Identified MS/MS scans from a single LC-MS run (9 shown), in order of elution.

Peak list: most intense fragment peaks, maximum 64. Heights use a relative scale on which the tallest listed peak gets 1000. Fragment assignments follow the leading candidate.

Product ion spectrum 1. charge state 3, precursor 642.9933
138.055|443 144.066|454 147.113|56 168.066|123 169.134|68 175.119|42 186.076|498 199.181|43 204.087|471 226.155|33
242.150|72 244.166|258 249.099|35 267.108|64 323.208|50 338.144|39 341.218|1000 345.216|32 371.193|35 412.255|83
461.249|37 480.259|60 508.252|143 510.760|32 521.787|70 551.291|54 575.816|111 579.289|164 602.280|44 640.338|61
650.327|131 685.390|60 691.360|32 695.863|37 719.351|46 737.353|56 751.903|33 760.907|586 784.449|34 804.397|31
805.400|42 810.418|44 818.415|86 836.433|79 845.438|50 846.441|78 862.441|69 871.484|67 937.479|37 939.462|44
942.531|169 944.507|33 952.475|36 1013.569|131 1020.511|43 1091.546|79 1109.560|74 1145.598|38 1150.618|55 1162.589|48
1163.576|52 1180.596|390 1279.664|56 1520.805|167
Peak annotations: 138.055 -> oxonium HexNAc fragment; 144.066 -> oxonium HexNAc fragment; 147.113 -> y1; 168.066 -> oxonium HexNAc-2H2O; 186.076 -> oxonium HexNAc-H2O; 204.087 -> oxonium HexNAc; 226.155 -> y2-H2O; 242.150 -> b2; 244.166 -> y2; 249.099 -> int(EH-H2O); 267.108 -> int(EH); 323.208 -> y3-H2O; 338.144 -> int(EHA); 341.218 -> y3; 371.193 -> b3; 412.255 -> y4; 480.259 -> a4; 508.252 -> b4; 510.760 -> b10-H2O^2+; 551.291 -> a5; 575.816 -> y12^2+; 579.289 -> b5; 640.338 -> y13^2+; 650.327 -> b6; 685.390 -> y7; 719.351 -> b7-H2O; 737.353 -> b7; 760.907 -> Y0^2+; 784.449 -> y8; 818.415 -> b8-H2O; 836.433 -> b8; 862.441 -> Y1^2+; 871.484 -> y9; 937.479 -> b9; 942.531 -> y10; 1013.569 -> y11; 1020.511 -> b10-H2O; 1091.546 -> b11-H2O; 1109.560 -> b11; 1150.618 -> y12; 1162.589 -> b12-H2O; 1163.576 -> b12-NH3; 1180.596 -> b12; 1279.664 -> y13; 1520.805 -> Y0
Leading candidate: LQEHAASVTTAAPPK with O-linked sugar of composition HexNAc2 (+406.159 Da) (unlocalised) (90%)

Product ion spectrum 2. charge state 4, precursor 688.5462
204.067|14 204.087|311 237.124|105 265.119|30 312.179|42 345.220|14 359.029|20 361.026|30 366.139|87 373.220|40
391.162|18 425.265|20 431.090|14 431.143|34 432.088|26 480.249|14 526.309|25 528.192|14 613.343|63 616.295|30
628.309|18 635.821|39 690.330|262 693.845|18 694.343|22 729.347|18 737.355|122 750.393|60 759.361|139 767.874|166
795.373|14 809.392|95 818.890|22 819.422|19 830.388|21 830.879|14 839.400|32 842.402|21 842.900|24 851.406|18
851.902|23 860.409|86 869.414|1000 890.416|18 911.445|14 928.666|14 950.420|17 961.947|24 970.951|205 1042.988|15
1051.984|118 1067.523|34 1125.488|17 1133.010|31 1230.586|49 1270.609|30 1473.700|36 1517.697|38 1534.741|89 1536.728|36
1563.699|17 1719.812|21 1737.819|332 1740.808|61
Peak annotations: 204.087 -> oxonium HexNAc; 237.124 -> a2; 265.119 -> b2; 312.179 -> y2; 366.139 -> oxonium HexHexNAc; 391.162 -> b4-H2O; 425.265 -> y3; 526.309 -> y4; 528.192 -> oxonium Hex2HexNAc; 613.343 -> y5; 635.821 -> y11^2+; 750.393 -> y6; 767.874 -> Y0^2+; 869.414 -> Y1^2+; 970.951 -> Y2^2+; 1051.984 -> Y3^2+; 1133.010 -> Y4^2+; 1534.741 -> Y0; 1737.819 -> Y1
Leading candidate: TYSGVYN(HexNAc2Hex5)HSTIHR (90%)

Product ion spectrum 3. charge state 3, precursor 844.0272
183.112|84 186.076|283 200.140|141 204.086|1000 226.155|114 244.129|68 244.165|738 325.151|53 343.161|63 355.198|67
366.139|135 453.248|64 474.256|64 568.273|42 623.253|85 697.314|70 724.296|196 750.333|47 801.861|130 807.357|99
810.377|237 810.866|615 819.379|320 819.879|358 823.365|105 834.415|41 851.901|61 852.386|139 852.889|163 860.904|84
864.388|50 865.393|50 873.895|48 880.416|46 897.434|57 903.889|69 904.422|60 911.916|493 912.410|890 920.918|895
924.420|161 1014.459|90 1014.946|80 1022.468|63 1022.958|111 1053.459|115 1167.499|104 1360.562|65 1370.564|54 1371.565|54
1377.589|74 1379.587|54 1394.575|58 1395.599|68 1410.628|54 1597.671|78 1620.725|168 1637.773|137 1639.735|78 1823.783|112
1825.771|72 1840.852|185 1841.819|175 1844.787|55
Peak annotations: 186.076 -> oxonium HexNAc-H2O; 200.140 -> a2; 204.086 -> oxonium HexNAc; 226.155 -> y2-H2O; 244.129 -> int(DK); 244.165 -> y2; 325.151 -> b3-H2O; 343.161 -> b3; 355.198 -> y3-H2O; 366.139 -> oxonium HexHexNAc; 453.248 -> b4-H2O; 474.256 -> y4; 568.273 -> b5-NH3; 623.253 -> y5; 697.314 -> b6-NH3; 724.296 -> y6; 819.379 -> Y0^2+; 819.879 -> Y0^2+ isotope; 823.365 -> y7; 897.434 -> b8-NH3; 920.918 -> Y1^2+; 924.420 -> y8; 1022.468 -> Y2^2+; 1053.459 -> y9; 1167.499 -> y10; 1394.575 -> b12; 1410.628 -> y12; 1637.773 -> Y0; 1840.852 -> Y1
Leading candidate: QVDKN[+892.3172]ETVTC[+45.9877]TEPK (90%)

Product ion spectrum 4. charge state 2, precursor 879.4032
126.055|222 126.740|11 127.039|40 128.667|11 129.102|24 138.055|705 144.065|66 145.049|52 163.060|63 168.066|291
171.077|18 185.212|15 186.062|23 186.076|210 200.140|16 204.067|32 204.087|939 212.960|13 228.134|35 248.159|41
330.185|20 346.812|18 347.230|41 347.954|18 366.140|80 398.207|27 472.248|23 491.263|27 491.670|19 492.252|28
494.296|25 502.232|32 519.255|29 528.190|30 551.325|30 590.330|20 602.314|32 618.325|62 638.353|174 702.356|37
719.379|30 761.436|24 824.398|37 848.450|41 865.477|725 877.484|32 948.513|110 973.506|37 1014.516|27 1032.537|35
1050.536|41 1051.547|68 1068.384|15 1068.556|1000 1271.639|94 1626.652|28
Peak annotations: 129.102 -> y1-H2O; 138.055 -> oxonium HexNAc fragment; 144.065 -> oxonium HexNAc fragment; 168.066 -> oxonium HexNAc-2H2O; 186.076 -> oxonium HexNAc-H2O; 200.140 -> a2; 204.087 -> oxonium HexNAc; 228.134 -> b2; 248.159 -> y2; 347.230 -> y3; 366.140 -> oxonium HexHexNAc; 491.263 -> a5; 494.296 -> y4; 502.232 -> b5-NH3; 519.255 -> b5; 528.190 -> oxonium Hex2HexNAc; 551.325 -> y5; 590.330 -> a6; 618.325 -> b6; 638.353 -> y6; 702.356 -> b7-NH3; 719.379 -> b7; 865.477 -> Y0; 1068.556 -> Y1; 1271.639 -> Y2
Leading candidate: N(HexNAc2Hex3)ISGFVTK (90%)

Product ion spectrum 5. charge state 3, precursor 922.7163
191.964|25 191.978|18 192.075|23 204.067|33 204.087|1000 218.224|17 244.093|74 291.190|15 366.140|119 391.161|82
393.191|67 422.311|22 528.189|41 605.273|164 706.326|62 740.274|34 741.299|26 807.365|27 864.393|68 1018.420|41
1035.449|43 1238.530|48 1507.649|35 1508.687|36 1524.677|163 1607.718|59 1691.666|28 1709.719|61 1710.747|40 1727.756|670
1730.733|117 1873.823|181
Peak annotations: 204.087 -> oxonium HexNAc; 244.093 -> b2; 366.140 -> oxonium HexHexNAc; 391.161 -> b3; 393.191 -> y3; 528.189 -> oxonium Hex2HexNAc; 605.273 -> y5; 706.326 -> y6; 807.365 -> y7; 864.393 -> y8; 1018.420 -> y10-NH3; 1035.449 -> y10; 1524.677 -> Y0; 1727.756 -> Y1; 1873.823 -> Y1+Fuc
Leading candidate: DQFVGN(HexNAc3Hex3Fuc1)GTTPDMSR (90%)

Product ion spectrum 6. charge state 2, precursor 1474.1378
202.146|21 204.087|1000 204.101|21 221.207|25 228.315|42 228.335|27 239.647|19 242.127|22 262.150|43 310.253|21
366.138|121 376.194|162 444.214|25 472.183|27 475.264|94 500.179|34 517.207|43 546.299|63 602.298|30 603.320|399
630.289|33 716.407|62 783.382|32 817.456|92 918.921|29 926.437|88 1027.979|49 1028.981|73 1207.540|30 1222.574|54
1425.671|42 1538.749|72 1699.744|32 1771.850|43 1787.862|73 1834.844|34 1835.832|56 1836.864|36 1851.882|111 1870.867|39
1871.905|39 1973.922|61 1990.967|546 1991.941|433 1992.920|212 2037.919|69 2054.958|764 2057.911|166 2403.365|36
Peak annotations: 204.087 -> oxonium HexNAc; 262.150 -> y2; 366.138 -> oxonium HexHexNAc; 376.194 -> y3; 475.264 -> y4; 500.179 -> b4-NH3; 517.207 -> b4; 546.299 -> y5; 602.298 -> a5; 603.320 -> y6; 630.289 -> b5; 716.407 -> y7; 817.456 -> y8; 926.437 -> Y0^2+; 1027.979 -> Y1^2+; 1222.574 -> y12; 1851.882 -> Y0; 2054.958 -> Y1
Leading candidate: WTNDLGSN(HexNAc3Hex3)M(ox)TIGAVNSR (90%)

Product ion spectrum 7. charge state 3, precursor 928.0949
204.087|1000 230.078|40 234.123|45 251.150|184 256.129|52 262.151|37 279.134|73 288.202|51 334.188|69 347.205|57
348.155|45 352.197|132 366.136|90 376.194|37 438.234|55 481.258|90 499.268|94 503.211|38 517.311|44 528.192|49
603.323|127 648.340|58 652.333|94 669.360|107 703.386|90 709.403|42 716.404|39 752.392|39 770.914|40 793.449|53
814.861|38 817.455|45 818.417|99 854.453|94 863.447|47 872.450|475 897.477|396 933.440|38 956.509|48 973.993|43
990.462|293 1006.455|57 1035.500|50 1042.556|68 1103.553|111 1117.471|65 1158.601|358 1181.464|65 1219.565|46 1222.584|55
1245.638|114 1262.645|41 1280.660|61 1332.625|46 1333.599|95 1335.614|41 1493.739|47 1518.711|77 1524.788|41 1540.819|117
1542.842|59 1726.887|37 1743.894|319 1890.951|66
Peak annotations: 204.087 -> oxonium HexNAc; 230.078 -> int(DN); 251.150 -> b2; 334.188 -> b3-H2O; 352.197 -> b3; 366.136 -> oxonium HexHexNAc; 481.258 -> b4-H2O; 499.268 -> b4; 528.192 -> oxonium Hex2HexNAc; 652.333 -> y6-NH3; 669.360 -> y6; 709.403 -> b6; 770.914 -> Y0^2+; 854.453 -> b7-H2O; 872.450 -> b7; 973.993 -> Y2^2+; 1042.556 -> y9; 1262.645 -> b11-H2O; 1280.660 -> b11; 1540.819 -> Y0; 1743.894 -> Y1
Leading candidate: LHTFPIYPPVDN(HexNAc3Hex3Fuc1)K (90%)

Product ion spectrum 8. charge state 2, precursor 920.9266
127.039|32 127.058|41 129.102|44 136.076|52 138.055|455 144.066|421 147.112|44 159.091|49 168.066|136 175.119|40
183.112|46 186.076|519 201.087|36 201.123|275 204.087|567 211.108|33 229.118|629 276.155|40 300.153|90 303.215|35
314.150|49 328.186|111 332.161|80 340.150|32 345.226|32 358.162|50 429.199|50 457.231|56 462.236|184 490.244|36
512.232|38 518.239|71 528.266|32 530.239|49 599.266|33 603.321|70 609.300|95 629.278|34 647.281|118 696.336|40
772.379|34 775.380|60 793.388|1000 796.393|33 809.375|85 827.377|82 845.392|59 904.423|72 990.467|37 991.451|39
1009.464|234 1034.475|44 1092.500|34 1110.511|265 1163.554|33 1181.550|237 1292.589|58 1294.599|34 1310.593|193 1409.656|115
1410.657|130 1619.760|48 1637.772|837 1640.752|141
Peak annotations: 129.102 -> y1-H2O; 138.055 -> oxonium HexNAc fragment; 144.066 -> oxonium HexNAc fragment; 147.112 -> y1; 159.091 -> immonium W; 168.066 -> oxonium HexNAc-2H2O; 186.076 -> oxonium HexNAc-H2O; 201.087 -> int(EA); 201.123 -> a2; 204.087 -> oxonium HexNAc; 211.108 -> b2-H2O; 229.118 -> b2; 276.155 -> y2; 300.153 -> int(VEA); 314.150 -> int(PSF-H2O); 328.186 -> b3; 332.161 -> int(PSF); 340.150 -> int(EVE-H2O); 358.162 -> int(EVE); 429.199 -> int(EVEA); 457.231 -> b4; 462.236 -> y3; 518.239 -> int(PSFW); 528.266 -> b5; 609.300 -> y4; 647.281 -> y11-NH3^2+; 696.336 -> y5; 775.380 -> y6-H2O; 793.388 -> y6; 827.377 -> b8-H2O; 845.392 -> b8; 904.423 -> y7-H2O; 991.451 -> y8-H2O; 1009.464 -> y8; 1092.500 -> y9-H2O; 1110.511 -> y9; 1181.550 -> y10; 1292.589 -> y11-H2O; 1310.593 -> y11; 1409.656 -> y12; 1410.657 -> y12 isotope; 1637.772 -> Y0
Leading candidate: VEVEATSEPSFWEK and O-linked sugar of composition HexNAc1 (+203.079 Da), position not fixed by the fragments (90%)

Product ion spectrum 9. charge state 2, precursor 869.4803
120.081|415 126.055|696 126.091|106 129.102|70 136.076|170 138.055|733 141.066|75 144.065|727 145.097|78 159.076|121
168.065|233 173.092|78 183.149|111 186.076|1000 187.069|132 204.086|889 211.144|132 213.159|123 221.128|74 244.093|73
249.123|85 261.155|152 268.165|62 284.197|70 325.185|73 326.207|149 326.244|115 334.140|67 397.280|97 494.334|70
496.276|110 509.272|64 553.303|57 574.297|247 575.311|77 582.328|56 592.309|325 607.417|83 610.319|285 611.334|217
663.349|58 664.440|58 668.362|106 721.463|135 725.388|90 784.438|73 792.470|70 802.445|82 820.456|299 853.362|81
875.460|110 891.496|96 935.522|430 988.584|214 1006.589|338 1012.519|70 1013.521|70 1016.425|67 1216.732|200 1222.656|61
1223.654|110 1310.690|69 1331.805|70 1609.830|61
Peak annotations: 138.055 -> oxonium HexNAc fragment; 144.065 -> oxonium HexNAc fragment; 168.065 -> oxonium HexNAc-2H2O; 186.076 -> oxonium HexNAc-H2O; 204.086 -> oxonium HexNAc; 211.144 -> y2-H2O; 213.159 -> b2; 268.165 -> int(PIG); 325.185 -> int(PIGG); 326.207 -> y3; 326.244 -> b3; 397.280 -> b4; 494.334 -> b5; 496.276 -> y5-H2O; 509.272 -> int(PIGGPS); 607.417 -> b6; 611.334 -> y6; 664.440 -> b7; 668.362 -> y7; 721.463 -> b8; 725.388 -> y8; 820.456 -> y9-H2O; 935.522 -> y10; 988.584 -> b11-H2O; 1006.589 -> b11; 1216.732 -> b13; 1331.805 -> Y0
Leading candidate: VLLAPIGGPSTPIP with O-linked sugar of composition HexNAc2 (+406.159 Da) (unlocalised) (90%)

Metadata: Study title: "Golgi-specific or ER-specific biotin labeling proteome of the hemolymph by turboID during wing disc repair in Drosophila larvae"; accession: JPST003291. This one is from Drosophila melanogaster. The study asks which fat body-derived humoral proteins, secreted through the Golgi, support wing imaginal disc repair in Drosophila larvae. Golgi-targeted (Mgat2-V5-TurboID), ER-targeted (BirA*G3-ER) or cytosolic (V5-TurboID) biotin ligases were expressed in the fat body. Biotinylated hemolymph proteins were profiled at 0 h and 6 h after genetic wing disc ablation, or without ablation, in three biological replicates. Sample details: material: larval hemolymph; genotype: fat body Mgat2-V5-TurboID (Golgi-targeted); treatment: wing disc ablation. Digested with trypsin. Spectra from Q Exactive, fragmentation method HCD.